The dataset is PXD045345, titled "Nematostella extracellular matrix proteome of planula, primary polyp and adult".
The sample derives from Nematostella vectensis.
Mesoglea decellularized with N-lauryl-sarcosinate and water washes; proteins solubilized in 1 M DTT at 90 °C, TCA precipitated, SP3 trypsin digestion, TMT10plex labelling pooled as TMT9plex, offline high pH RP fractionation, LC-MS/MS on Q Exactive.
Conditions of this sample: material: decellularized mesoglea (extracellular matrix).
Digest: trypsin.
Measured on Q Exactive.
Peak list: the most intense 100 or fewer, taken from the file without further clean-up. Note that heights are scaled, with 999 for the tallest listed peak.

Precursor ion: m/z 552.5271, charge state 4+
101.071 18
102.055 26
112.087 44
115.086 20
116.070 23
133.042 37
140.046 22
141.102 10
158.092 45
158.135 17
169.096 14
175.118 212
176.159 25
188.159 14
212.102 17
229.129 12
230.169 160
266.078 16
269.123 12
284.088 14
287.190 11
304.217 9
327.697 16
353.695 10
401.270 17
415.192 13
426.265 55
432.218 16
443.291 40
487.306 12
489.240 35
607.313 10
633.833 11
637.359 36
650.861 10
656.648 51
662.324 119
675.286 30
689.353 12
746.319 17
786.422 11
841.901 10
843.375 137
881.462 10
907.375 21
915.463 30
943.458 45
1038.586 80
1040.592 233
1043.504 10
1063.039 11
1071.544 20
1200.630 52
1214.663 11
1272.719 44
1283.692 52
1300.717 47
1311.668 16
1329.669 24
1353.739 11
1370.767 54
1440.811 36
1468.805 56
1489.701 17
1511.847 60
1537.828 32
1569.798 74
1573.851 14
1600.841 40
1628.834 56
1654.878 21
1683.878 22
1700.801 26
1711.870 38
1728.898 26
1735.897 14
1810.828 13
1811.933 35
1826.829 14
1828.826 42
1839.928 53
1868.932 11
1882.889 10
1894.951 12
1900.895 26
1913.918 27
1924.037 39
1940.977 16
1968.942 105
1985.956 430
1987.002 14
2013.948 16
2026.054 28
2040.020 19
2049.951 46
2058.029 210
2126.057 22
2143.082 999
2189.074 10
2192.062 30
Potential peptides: {"[+229.1629]-GRPNC[+57.0215]EK[+229.1629]PAC[+57.0215]M[+15.9949]QER": 0.90}
Modifications: a TMT 6/10/11-plex tag on the N-terminus, carbamidomethylation on C5, a TMT 6/10/11-plex tag on K7, carbamidomethylation on C10 and oxidation on M11 | Molecular formula: C83[13C]8H153N27[15N]2O28S3 | Monoisotopic mass: 2206.0811 Da | Mass error: -0.8 ppm | Matched intensity: 31% | Bond coverage: 9 of 13 | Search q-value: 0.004 | Protein match: Thyroglobulin type-1 domain-containing protein (NEMVEDRAFT_v1g107376, A7S7B7) | Taxon: Nematostella vectensis | Precursor neutral mass: 2206.079 Da | Residues whose order the peaks leave open: P3-N4, C5-E6, P8-A9, Q12-E13
Peak labels: Q immonium (101.071) | E immonium (102.055) | R-NH3 immonium (112.087) | C(cam) immonium (133.042) | y1-NH3+ (158.092) | y1+ (175.118) | whole tag (230.169) | b1+ (287.190) | b4++ (327.697) | y3-NH3+ (415.192) | b2-NH3+ (426.265) | y3+ (432.218) | b2+ (443.291) | b4-NH3+ (637.359) | b7++ (650.861) | y5-CH4SO+ (675.286) | y6-CH4SO+ (746.319) | y7-CH4SO+ (843.375) | y7+ (907.375) | a6+ (915.463) | b6+ (943.458) | y8-CH4SO+ (1200.630) | a7+ (1272.719) | b7-NH3+ (1283.692) | b7+ (1300.717) | y9-CH4SO+ (1329.669) | a9+ (1440.811) | b9+ (1468.805) | y10-CH4SO+ (1489.701) | a10+ (1600.841) | b10+ (1628.834) | y12-CH4SO+ (1700.801) | b11-CH4SO+ (1711.870) | b12-CH4SO+ (1839.928)